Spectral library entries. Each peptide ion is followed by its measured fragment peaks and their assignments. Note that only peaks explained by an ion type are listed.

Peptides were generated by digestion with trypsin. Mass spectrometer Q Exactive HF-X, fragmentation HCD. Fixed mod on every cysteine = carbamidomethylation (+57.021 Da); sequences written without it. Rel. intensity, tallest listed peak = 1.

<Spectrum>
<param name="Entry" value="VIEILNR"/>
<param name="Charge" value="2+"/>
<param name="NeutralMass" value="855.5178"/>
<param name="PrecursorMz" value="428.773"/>
<productMz>102.057 175.121 185.167 213.163 272.139 289.166 342.207 385.224 402.252 515.337 626.369 627.361 644.381 757.467</productMz>
<relInt>0.03 0.08 0.83 0.22 0.05 0.06 0.07 0.03 0.14 0.27 0.10 0.05 1.00 0.13</relInt>
<label>"imm(E)" "y1" "a2" "b2" "y2-17" "y2" "b3" "y3-17" "y3" "y4" "y5-18" "y5-17" "y5" "y6"</label>
</Spectrum>
Confidence in the match: 98%

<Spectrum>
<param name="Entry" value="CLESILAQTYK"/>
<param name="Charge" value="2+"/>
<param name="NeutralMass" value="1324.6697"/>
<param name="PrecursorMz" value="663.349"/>
<productMz>101.073 102.057 129.104 130.088 133.045 136.078 147.115 157.136 183.116 185.131 199.183 201.126 215.142 227.179 243.136 246.130 274.126 310.180 403.170 411.231 472.193 490.204 521.278 522.263 539.289 585.279 610.328 654.342 723.413 836.500 923.533 1034.571 1052.577 1165.666</productMz>
<relInt>0.03 0.05 0.18 0.08 0.12 0.08 0.19 0.04 0.09 0.03 0.05 0.08 0.05 0.03 0.04 1.00 0.35 0.07 0.21 0.11 0.10 0.05 0.04 0.04 0.11 0.04 0.20 0.04 0.26 0.10 0.27 0.07 0.37 0.03</relInt>
<label>"imm(Q)" "imm(E)" "y1-18" "y1-17" "a1" "imm(Y)" "y1" "LA-28 internal" "SI-18 internal" "LA internal" "IL-28 internal" "SI internal" "LE-28 internal" "IL internal" "LE internal" "a2" "b2" "y2" "b3" "y3" "b4-18" "b4" "y4-18" "y4-17" "y4" "b5-18" "y5" "parent-18(2+)" "y6" "y7" "y8" "y9-18" "y9" "y10"</label>
</Spectrum>
Confidence in the match: 99%

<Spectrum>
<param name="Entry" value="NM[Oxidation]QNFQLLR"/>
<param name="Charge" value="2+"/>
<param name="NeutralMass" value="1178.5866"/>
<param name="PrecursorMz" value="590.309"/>
<productMz>101.073 120.083 175.121 198.090 262.089 288.207 401.291 529.353 676.428 790.466 901.502 918.526</productMz>
<relInt>0.13 1.00 0.33 0.11 0.24 0.17 0.19 0.14 0.21 0.36 0.11 0.38</relInt>
<label>"imm(Q)" "imm(F)" "y1" "b2-64" "b2" "y2" "y3" "y4" "y5" "y6" "y7-17" "y7"</label>
</Spectrum>
Confidence in the match: 99%